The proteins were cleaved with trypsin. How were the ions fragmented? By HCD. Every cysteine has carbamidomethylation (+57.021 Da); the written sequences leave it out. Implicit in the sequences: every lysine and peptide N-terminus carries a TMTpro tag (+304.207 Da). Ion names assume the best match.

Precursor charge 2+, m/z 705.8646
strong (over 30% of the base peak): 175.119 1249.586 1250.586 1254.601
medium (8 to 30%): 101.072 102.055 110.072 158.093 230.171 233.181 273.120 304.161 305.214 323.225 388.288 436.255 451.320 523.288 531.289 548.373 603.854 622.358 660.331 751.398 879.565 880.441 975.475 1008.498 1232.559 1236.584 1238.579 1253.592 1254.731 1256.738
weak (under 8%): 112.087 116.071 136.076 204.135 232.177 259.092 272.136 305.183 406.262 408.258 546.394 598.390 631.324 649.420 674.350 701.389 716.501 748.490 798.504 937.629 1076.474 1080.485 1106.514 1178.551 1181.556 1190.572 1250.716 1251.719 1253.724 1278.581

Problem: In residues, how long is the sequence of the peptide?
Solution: The peptide is 9 residues long.

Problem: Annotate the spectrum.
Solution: 101.072 = imm. Q | 102.055 = imm. E | 112.087 = imm. R-NH3 | 158.093 = y1-NH3+ | 175.119 = y1+ | 272.136 = y2-H2O+ | 273.120 = y2-NH3+ | 305.214 = tag ion | 408.258 = a1+ | 436.255 = b1+ | 523.288 = b2+ | 531.289 = y4+ | 622.358 = b3+ | 660.331 = y5+ | 751.398 = b4+ | 880.441 = b5+ | 975.475 = y8+ | 1008.498 = b6+

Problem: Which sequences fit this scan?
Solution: MSVEEQIDR
Match confidence: almost certain, 99%